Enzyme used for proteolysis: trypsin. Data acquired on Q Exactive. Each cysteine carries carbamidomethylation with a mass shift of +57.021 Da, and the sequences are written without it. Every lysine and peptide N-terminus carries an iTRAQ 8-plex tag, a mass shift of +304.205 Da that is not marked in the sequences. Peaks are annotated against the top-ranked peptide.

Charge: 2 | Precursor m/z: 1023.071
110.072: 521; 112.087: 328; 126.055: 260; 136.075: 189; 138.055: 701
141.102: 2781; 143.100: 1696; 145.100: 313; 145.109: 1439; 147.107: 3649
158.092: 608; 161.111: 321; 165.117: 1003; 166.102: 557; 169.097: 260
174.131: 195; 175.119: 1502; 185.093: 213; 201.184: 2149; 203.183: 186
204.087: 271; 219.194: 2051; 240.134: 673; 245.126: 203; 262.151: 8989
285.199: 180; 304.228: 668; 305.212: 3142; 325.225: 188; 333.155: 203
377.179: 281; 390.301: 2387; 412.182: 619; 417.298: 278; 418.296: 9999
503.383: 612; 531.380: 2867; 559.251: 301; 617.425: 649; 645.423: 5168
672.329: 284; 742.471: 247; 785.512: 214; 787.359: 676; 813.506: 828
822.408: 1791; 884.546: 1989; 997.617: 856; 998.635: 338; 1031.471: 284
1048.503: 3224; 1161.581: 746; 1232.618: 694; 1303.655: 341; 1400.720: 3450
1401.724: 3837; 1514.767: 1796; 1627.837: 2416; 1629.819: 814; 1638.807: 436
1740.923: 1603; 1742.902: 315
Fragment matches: [(175.119, "y1 +R"), (262.151, "y2 +S"), (377.179, "y3 +D"), (822.408, "y7"), (1048.503, "y9 +PE"), (1161.581, "y10 +I"), (1232.618, "y11 +A"), (1303.655, "y12 +A"), (1400.720, "y13 +P"), (1514.767, "y14 +N"), (1627.837, "y15 +L"), (418.296, "b1 +I"), (531.380, "b2 +L"), (645.423, "b3 +N"), (742.471, "b4 +P"), (813.506, "b5 +A"), (884.546, "b6 +A"), (997.617, "b7 +I"), (158.092, "y1-NH3"), (245.126, "y2-NH3"), (1031.471, "y9-NH3"), (390.301, "a1"), (503.383, "a2"), (617.425, "a3"), (785.512, "a5"), (141.102, "int(PA-CO)"), (169.097, "int(PA)"), (240.134, "int(PAA)"), (333.155, "int(GQF)"), (412.182, "int(PEGQ)"), (559.251, "int(PEGQF)"), (672.329, "int(PEGQFI)"), (112.087, "Imm-R-NH3"), (305.212, "intact tag"), (1401.724, "y13 iso1")]
Hits:
- ILNPAAIPEGQFIDSR (confidence 99%)
Mods: only the fixed ones
Molecular formula: C85[13C]7H149N24[15N]O27
Monoisotopic mass: 2044.1260 Da
Precursor neutral mass: 2044.127 Da
Residues whose order the peaks leave open: P8-E9, G10-I13